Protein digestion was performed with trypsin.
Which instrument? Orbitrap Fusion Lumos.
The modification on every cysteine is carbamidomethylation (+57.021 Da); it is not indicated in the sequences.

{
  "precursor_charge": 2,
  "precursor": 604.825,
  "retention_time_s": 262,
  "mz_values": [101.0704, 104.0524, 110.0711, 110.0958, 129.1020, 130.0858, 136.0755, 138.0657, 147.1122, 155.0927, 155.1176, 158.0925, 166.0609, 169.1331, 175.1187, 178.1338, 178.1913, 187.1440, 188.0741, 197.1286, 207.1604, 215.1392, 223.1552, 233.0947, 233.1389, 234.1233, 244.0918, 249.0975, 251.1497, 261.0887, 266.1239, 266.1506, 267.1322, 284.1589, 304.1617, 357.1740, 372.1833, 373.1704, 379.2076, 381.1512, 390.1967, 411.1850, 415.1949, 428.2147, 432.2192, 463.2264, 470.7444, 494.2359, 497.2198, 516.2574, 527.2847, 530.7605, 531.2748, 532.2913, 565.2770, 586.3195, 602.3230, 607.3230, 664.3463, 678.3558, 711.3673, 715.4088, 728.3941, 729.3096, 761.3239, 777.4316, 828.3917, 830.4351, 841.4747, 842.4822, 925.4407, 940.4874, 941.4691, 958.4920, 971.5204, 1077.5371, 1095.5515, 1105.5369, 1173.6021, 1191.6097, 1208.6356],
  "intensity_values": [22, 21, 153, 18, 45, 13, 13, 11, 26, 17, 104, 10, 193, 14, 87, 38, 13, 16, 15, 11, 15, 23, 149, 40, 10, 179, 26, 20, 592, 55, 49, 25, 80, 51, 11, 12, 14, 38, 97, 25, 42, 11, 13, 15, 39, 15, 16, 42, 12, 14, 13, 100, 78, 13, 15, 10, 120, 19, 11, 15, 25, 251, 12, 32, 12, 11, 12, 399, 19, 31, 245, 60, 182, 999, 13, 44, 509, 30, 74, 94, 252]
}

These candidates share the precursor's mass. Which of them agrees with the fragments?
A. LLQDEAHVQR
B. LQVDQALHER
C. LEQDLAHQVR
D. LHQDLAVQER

Answer: D
b and y ions with a match: 2 for A, 3 for B, 2 for C and 14 for D.

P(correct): 99%
Identified fragments: 175.12 y1, 304.16 y2, 432.22 y3, 602.32 y5, 715.41 y6, 830.44 y7, 958.49 y8, 1095.55 y9, 251.15 b2, 379.21 b3, 494.24 b4, 607.32 b5, 678.36 b6, 777.43 b7, 158.09 y1-NH3, 415.19 y3-NH3, 940.49 y8-H2O, 941.47 y8-NH3, 470.74 y8-H2O^2+, 1077.54 y9-H2O, 233.14 b2-H2O, 223.16 a2, 1208.64 parent, 244.09 internal-QD, 266.12 internal-HQ, 357.17 internal-QDL, 381.15 internal-HQD, 428.21 internal-QDLA, 101.07 imm Q, 110.07 imm H